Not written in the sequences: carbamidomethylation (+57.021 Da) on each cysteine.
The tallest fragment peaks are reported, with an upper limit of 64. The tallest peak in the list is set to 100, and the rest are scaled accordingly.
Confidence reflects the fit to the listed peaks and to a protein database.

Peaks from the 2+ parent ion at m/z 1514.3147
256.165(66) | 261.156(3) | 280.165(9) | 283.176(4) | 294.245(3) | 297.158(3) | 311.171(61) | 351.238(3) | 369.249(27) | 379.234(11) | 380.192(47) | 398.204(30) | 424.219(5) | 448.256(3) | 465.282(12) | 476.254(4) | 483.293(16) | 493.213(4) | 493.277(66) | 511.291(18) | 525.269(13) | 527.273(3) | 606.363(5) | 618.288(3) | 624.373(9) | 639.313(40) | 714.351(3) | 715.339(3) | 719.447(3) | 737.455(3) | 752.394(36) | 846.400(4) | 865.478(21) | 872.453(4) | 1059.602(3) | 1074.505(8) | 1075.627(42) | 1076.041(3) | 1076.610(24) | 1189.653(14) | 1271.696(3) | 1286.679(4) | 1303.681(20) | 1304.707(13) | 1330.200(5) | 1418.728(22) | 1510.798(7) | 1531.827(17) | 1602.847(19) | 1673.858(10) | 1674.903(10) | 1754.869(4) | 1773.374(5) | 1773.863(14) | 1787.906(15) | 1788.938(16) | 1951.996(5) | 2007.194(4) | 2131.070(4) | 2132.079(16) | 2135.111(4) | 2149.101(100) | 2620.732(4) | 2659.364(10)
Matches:
1) (+43.01)-VLIPVNSIPTYNAALDNNPLLLNTYNK 99%
Molecular formula: C137H219N35O42
Monoisotopic mass: 3026.6077 Da
Precursor error: +2.4 ppm
Share of listed intensity explained: 65%
From protein: Zinc fingers and homeoboxes protein 1 (ZHX1, Q9UKY1)
Protein positions: 279-305
Taxon: Homo sapiens
Precursor neutral mass: 3026.615 Da
Order not fixed by the main ion series: V1-L2, P4-I8, P9-Y11, P19-L20, N26-K27
Fragment assignments: {"2149.101": "y19+", "256.165": "b2+", "311.171": "PVN internal", "1075.627": "y9+", "639.313": "y5+", "752.394": "y6+", "398.204": "PVNS internal", "369.249": "b3+", "1418.728": "y12+", "865.478": "y7+", "1303.681": "y11+", "1602.847": "y14+", "511.291": "PVNSI internal", "1531.827": "y13+", "2132.079": "y19-NH3+", "1787.906": "y16+", "1189.653": "y10+", "525.269": "y4+", "2659.364": "y24+", "1673.858": "y15+", "424.219": "y3+", "1330.200": "y24++", "2131.070": "y19-H2O+", "1286.679": "y11-NH3+", "261.156": "y2+", "1059.602": "b10-H2O+", "351.238": "b3-H2O+", "618.288": "PTYNAA internal"}

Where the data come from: Sample from Homo sapiens. Recorded for this sample: strain: U2OS; treatment: hydroxyurea; time: 24 h; extract: His10-SUMO-2 conjugate purification (denaturing). Enzyme: trypsin. The experiment used HCD for fragmentation.